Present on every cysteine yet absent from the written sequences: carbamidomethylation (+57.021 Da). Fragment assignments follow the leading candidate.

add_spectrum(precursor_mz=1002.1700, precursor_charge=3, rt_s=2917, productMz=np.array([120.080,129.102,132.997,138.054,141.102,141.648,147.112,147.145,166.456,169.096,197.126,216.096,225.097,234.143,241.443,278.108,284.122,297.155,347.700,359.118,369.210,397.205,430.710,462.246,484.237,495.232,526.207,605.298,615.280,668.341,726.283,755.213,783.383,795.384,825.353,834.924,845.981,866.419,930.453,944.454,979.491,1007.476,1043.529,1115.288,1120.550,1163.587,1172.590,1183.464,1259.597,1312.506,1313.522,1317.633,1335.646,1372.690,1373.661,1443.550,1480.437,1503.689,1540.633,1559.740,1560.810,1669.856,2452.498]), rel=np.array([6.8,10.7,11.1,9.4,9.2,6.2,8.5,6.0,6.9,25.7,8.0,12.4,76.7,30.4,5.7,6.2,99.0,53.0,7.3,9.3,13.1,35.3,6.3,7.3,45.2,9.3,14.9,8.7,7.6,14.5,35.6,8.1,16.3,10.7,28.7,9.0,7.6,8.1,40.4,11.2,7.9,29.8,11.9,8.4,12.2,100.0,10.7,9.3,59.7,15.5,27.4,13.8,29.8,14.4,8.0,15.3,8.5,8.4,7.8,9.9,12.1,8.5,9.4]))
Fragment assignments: 147.112 is y1, 234.143 is y2, 397.205 is y3, 484.237 is y4, 783.383 is y7, 930.453 is y8, 1043.529 is y9, 1172.590 is y10, 1259.597 is y11, 1372.690 is y12, 834.924 is y15^2, 225.097 is b2, 1007.476 is b10, 1120.550 is b11, 1335.646 is b13, 129.102 is y1-H2O, 605.298 is b6-H2O, 430.710 is b9-H2O^2, 495.232 is b10-H2O^2, 1317.633 is b13-H2O, 141.102 is internal-PA-CO, 169.096 is internal-PA, 216.096 is internal-NT, 297.155 is internal-PAQ, 120.080 is Imm-F
Rank 1: SHPLSTPASEINTPAQISELFDAISYSK with an M+1 precursor
Probability correct: 90%
Share of listed intensity explained: 49%
Bonds covered: 14 of 27
From protein: Aminopeptidase N (ANPEP, P15144)
Location: 452-479
Species: Homo sapiens

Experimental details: The sample analysed here came from Homo sapiens. Recorded for this sample: material: urine; clinical group: healthy; extract: protein fraction (ultrafiltration retentate, digested); fraction: fraction 6; method: LC-MS/MS, Q Exactive. Fragmentation mode: HCD.